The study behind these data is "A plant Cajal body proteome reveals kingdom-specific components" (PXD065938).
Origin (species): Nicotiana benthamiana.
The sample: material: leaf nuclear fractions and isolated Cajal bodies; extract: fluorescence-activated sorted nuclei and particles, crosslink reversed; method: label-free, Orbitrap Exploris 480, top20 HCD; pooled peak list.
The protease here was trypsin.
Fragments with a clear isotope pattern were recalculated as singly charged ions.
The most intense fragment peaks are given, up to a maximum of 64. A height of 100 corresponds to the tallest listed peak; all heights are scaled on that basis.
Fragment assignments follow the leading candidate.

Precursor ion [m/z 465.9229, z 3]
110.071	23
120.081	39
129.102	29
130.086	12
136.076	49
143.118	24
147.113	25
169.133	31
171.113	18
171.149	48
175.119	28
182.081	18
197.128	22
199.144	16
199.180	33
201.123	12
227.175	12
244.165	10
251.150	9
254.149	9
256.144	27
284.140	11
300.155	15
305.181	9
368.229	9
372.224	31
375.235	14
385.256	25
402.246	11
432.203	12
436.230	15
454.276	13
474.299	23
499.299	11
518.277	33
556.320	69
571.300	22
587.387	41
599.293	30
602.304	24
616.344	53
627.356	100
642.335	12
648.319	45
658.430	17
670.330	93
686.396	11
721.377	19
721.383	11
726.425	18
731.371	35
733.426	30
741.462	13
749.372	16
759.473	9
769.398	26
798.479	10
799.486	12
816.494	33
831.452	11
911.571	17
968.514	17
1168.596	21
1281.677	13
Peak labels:
110.07  imm H
136.08  imm Y
175.12  y1
251.15  b2
368.23  y3-NH3
385.26  y3
436.23  b4
499.30  y4
556.32  y5
571.30  a5
599.29  b5
627.36  y6
642.34  a6
670.33  b6
726.43  y7
769.40  b7
Candidates, best first: {"HLQGYAVAGNPLR": "99%"}
Monoisotopic mass: 1394.7419 Da
Mass error: +3.6 ppm
Share of listed intensity explained: 35%
Backbone bonds with an ion: 9 of 12
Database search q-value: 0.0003
Residues the ladder does not order: H1-L2, Q3-G4, P11-L12